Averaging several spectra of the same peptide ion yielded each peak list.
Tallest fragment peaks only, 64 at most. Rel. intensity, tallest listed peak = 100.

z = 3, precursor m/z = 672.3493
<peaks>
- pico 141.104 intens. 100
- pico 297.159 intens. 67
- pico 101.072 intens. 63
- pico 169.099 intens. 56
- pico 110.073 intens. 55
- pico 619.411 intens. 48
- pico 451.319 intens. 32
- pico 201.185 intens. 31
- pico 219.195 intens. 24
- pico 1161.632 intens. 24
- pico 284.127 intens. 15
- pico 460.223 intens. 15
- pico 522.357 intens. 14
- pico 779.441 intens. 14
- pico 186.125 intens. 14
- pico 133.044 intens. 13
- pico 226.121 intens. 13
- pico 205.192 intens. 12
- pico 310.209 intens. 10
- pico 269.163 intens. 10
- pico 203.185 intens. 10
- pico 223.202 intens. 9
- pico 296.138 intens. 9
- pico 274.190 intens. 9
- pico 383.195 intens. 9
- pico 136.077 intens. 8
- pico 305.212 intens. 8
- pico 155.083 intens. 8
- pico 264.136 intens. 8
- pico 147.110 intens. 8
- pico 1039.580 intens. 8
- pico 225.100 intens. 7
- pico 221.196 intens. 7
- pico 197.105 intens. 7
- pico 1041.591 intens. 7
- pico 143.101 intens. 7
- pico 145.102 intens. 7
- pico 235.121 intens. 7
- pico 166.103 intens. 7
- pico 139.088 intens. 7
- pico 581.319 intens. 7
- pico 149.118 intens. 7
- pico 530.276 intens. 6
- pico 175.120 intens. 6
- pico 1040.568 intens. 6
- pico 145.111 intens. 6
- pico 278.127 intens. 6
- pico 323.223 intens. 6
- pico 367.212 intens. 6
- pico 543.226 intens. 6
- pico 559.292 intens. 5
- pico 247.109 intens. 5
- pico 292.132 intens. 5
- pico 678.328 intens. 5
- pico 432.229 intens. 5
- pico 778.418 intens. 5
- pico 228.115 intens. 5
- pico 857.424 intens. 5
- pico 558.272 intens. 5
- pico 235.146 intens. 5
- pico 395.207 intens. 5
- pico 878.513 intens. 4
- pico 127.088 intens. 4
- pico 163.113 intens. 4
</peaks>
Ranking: {"(itraq8)-GC(cam)NLC(cam)VEVC(cam)PAK(itraq8)": "90%"}
Elemental formula: C70[13C]14H143N23[15N]2O25S3 | Matched intensity: 16% | Organism: Escherichia coli | Order taken from the database: G1-E7
Peaks accounted for: 451.319 = y1 +K(itraq8), 522.357 = y2 +A, 619.411 = y3 +P, 310.209 = y3^2, 779.441 = y4 +C(cam), 878.513 = y5 +V, 133.044 = immonium C(cam), 305.212 = tag ion

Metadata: The origin of the sample is Escherichia coli. Fragmentation | HCD.